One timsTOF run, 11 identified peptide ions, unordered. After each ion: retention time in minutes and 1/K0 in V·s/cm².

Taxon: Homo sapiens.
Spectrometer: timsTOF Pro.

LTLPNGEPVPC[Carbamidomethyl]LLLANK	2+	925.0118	87.0	1.152
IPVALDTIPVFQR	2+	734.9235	83.2	0.987
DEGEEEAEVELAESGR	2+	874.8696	50.7	1.061
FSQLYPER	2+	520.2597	37.9	0.855
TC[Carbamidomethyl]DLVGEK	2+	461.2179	22.0	0.807
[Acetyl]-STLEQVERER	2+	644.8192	38.8	0.969
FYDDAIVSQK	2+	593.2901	43.4	0.934
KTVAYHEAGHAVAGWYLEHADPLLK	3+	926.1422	58.6	1.174
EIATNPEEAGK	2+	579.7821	24.5	0.906
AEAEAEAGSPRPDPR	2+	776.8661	20.8	1.072
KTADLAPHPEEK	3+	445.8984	17.2	0.805